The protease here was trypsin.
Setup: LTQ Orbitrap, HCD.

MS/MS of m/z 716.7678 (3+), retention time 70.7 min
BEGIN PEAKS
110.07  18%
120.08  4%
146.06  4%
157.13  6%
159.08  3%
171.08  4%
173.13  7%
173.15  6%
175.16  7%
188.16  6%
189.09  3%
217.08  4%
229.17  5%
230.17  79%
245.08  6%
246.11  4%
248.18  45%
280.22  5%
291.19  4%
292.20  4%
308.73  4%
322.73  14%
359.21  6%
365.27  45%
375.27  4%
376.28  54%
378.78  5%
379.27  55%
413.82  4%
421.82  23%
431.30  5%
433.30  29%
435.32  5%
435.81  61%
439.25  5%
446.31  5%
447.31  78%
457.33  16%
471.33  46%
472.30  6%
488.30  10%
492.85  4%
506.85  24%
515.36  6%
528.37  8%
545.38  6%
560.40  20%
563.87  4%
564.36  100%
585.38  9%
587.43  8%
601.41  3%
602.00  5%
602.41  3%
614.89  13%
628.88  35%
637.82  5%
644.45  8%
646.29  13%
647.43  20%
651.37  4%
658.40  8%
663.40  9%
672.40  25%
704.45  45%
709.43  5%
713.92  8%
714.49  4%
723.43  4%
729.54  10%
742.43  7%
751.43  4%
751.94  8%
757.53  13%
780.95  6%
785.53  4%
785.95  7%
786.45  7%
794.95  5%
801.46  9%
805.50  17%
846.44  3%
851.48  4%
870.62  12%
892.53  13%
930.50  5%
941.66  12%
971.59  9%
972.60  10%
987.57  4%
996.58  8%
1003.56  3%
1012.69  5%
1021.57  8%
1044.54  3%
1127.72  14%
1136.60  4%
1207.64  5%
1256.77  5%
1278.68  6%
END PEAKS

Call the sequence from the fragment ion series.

The precursor has m/z 716.7678 and charge 3+, which gives a neutral mass of 2147.282 Da.

The y ions, taken from the C-terminus, build up from water plus a proton (19.018):
y1 376.28: +357.26 = K(+229.16)
y2 447.31: +71.03 = A
y3 560.40: +113.09 = L/I
y4 647.43: +87.03 = S
y5 704.45: +57.02 = G
y6 805.50: +101.05 = T
y7 892.53: +87.03 = S
y8 1021.57: +129.04 = E
y9 1136.60: +115.03 = D
y10 1207.64: +71.04 = A
y11 1278.68: +71.04 = A
Gap between the last y ion and the whole peptide (MH+): 869.61 = an unread stretch

Series: b; read from: N-terminus; start: a proton (1.007):
b1 587.43: +586.42 = K(+229.16) with the terminal +229.16
b2 644.45: +57.02 = G
b3 757.53: +113.08 = L/I
b4 870.62: +113.09 = L/I
b5 941.66: +71.04 = A
b6 1012.69: +71.03 = A
b7 1127.72: +115.03 = D
b8 1256.77: +129.05 = E

Result: [+229.1629]-K[+229.1629]GILAADESTGSIAK[+229.1629], 2147.277 Da (calculated). The masses do not tell L from I, so that choice is not read from the ladders.

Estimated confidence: confident, 99%
Annotated peaks: {"564.36": "b7++", "230.17": "whole tag", "447.31": "y2", "435.81": "b4++", "379.27": "b3++", "376.28": "y1", "471.33": "b5++", "704.45": "y5", "628.88": "b8++", "672.40": "b9++", "506.85": "b6++", "647.43": "y4", "560.40": "y3", "805.50": "y6", "322.73": "b2++", "1127.72": "b7", "892.53": "y7", "757.53": "b3", "870.62": "b4", "941.66": "b5", "729.54": "a3", "663.40": "b9-H2O++", "713.92": "b10-H2O++", "1021.57": "y8", "587.43": "b1", "644.45": "b2", "742.43": "b11-H2O++", "786.45": "b12-H2O++ 13C", "785.95": "b12-H2O++", "1278.68": "y11", "245.08": "DE internal", "1207.64": "y10", "794.95": "b12++", "1256.77": "b8", "1012.69": "b6", "1136.60": "y9", "217.08": "ES internal", "246.11": "STG internal", "751.43": "b11++", "171.08": "ST-H2O internal", "189.09": "ST internal", "1003.56": "y8-H2O", "159.08": "TG internal"}